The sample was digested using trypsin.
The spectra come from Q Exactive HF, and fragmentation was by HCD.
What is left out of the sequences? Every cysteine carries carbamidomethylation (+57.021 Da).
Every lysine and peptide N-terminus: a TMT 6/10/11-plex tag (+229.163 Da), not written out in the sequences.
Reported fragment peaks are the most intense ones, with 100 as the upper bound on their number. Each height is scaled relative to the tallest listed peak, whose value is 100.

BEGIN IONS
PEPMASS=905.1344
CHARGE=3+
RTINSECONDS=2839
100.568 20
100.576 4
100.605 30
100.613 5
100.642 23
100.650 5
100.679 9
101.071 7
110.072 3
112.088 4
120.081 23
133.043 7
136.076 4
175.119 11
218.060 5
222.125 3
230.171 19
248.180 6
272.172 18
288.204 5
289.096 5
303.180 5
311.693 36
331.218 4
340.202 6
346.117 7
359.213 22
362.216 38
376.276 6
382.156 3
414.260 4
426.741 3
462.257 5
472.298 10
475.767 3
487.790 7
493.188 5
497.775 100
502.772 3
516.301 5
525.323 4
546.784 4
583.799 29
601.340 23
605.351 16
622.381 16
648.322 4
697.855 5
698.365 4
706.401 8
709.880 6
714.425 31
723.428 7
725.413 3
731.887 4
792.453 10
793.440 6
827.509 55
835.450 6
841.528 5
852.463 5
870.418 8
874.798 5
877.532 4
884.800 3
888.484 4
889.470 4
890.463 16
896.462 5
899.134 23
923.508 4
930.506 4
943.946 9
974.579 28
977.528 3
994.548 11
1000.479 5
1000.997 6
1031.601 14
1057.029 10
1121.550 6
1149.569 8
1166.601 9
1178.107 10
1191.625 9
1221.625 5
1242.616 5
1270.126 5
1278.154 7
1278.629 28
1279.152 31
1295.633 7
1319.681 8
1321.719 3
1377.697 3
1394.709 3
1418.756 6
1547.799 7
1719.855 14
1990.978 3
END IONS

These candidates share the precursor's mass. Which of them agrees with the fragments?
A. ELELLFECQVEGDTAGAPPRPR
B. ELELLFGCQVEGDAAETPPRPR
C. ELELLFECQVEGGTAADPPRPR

(B)

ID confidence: near certain
Assigned peaks:
175.119  y1 +R
272.172  y2 +P
525.323  y4 +PR
622.381  y5 +P
311.693  y5++
723.428  y6 +T
362.216  y6++
852.463  y7 +E
426.741  y7++
923.508  y8 +A
462.257  y8++
994.548  y9 +A
497.775  y9++
1166.601  y11 +GD
583.799  y11++
1295.633  y12 +E
648.322  y12++
1394.709  y13 +V
697.855  y13++
870.418  y16++ +GCQ
943.946  y17++ +F
1000.479  y18++ +L
1057.029  y19++ +L
1121.550  y20++ +E
1178.107  y21++ +L
359.213  b1 +E
472.298  b2 +L
601.340  b3 +E
714.425  b4 +L
827.509  b5 +L
974.579  b6 +F
1031.601  b7 +G
1191.625  b8 +C
1319.681  b9 +Q
1418.756  b10 +V
1547.799  b11 +E
1719.855  b13 +GD
1990.978  b16 +AAE
1221.625  b20++
1270.126  b21++ +P
605.351  y5-NH3
303.180  y5-NH3++
706.401  y6-NH3
835.450  y7-NH3
977.528  y9-NH3
546.784  y10-NH3++
1149.569  y11-NH3
331.218  a1
899.134  precursor-H2O+++
218.060  int GC
289.096  int CQ
346.117  int GCQ
493.188  int FGCQ
101.071  immonium Q
112.088  immonium R-NH3
120.081  immonium F
133.043  immonium C(cam)
230.171  intact tag